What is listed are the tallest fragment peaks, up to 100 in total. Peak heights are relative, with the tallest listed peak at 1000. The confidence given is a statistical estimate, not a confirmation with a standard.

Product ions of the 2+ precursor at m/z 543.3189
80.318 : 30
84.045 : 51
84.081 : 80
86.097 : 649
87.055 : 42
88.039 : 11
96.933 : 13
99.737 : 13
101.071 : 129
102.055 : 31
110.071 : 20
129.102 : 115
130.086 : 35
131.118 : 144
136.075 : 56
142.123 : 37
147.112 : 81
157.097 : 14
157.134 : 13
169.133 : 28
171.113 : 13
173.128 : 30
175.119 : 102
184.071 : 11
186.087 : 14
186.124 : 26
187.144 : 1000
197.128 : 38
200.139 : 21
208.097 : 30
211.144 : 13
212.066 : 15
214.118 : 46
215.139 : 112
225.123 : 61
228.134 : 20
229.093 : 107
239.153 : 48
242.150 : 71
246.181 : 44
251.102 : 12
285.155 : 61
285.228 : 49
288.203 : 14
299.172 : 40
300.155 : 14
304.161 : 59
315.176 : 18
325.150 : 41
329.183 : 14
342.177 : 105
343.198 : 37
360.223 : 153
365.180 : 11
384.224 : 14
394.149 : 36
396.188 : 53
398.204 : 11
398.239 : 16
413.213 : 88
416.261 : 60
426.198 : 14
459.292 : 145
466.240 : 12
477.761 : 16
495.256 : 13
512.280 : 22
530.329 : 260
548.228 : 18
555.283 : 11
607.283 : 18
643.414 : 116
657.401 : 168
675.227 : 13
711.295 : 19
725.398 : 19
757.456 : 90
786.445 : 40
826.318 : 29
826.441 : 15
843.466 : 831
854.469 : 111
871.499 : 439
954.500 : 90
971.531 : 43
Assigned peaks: 147.112 (y1 +K), 246.181 (y2 +V), 360.223 (y3 +N), 459.292 (y4 +V), 530.329 (y5 +A), 643.414 (y6 +L), 757.456 (y7 +N), 871.499 (y8 +N), 215.139 (b2 +TI), 329.183 (b3 +N), 129.102 (y1-H2O), 130.086 (y1-NH3), 343.198 (y3-NH3), 854.469 (y8-NH3), 197.128 (b2-H2O), 426.198 (b4-NH3), 187.144 (a2), 171.113 (internal-AV), 186.124 (internal-VN-CO), 200.139 (internal-IN-CO), 214.118 (internal-VN), 228.134 (internal-IN), 229.093 (internal-NN), 285.155 (internal-AVN), 299.172 (internal-NLA), 342.177 (internal-INN), 384.224 (internal-AVNV), 398.239 (internal-NLAV), 413.213 (internal-NNLA), 84.081 (immonium K-NH3), 86.097 (immonium L/I), 87.055 (immonium N)
Top hit: TINNLAVNVK
Estimated confidence: 0.99
Chemical formula: C47H84N14O15 | Calculated monoisotopic mass: 1084.6241 Da | Share of listed intensity explained: 60% | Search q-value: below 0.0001

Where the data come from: The sample originates from Schistosoma mansoni. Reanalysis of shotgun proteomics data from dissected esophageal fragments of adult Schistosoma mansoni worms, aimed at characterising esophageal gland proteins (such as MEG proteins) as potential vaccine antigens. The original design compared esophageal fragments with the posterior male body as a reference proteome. The sample: material: esophageal fragment of adult worm; time: adult, 45 days after mouse infection. The digesting enzyme was trypsin. Analysis was carried out on Q Exactive HF.